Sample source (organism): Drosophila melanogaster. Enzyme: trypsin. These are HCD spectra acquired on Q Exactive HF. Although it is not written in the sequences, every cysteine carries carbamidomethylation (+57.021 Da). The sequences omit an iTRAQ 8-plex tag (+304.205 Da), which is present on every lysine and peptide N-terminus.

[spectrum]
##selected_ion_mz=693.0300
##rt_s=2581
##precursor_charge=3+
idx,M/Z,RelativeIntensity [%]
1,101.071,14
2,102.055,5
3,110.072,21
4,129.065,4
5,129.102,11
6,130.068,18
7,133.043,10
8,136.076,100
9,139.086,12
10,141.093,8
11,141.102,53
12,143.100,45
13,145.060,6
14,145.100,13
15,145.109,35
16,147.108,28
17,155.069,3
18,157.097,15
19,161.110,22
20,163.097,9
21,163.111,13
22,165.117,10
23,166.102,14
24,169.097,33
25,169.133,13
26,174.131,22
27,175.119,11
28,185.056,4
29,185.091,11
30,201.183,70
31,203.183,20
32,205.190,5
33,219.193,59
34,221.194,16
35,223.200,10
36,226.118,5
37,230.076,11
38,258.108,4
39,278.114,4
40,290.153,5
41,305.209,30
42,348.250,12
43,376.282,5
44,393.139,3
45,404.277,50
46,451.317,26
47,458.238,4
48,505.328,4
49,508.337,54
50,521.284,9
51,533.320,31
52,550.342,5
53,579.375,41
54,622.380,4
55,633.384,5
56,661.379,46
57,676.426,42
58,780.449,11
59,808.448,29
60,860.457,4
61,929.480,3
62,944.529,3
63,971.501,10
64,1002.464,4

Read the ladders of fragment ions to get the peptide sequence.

The neutral mass is 2076.068 Da for the 3+ precursor at m/z 693.0300.

y series read C-terminus first; origin at water plus a proton (19.018):
y1 451.317: +432.299 = K(+304.21)
y2 508.337: +57.020 = G
y3 579.375: +71.038 = A
y4 676.426: +97.051 = P
What remains between the final y ion and the whole peptide (MH+)? 1400.65 = a gap, not read here

Stepping through the b ions from the N-terminus, beginning from a proton (1.007):
b1 404.277: +403.270 = V with the terminal +304.21
b2 533.320: +129.043 = E
b3 661.379: +128.059 = Q
b4 808.448: +147.069 = F
b5 971.501: +163.053 = Y

The complement of y 676.426 lies 430.16 from b 971.501: a gap, not read here

Putting the steps together: VEQFY(430.16 Da)PAGK. This is not a full sequence.

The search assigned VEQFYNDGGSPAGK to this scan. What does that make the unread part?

NDGGS accounts for the 430.16 gap (calc. 430.145).
Whole peptide: calculated 2076.074 Da, measured 2076.068.

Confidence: 0.99
Peak annotations:
ion	m/z
y1	451.32
y2	508.34
y3	579.38
y4	676.43
b1	404.28
b2	533.32
b3	661.38
b4	808.45
b5	971.50
a1	376.28
a2	505.33
a3	633.38
a4	780.45
int PAG	226.12
int DGG	230.08
int YND	393.14
Imm-Q	101.07
Imm-E	102.06
Imm-Y	136.08
intact tag	305.21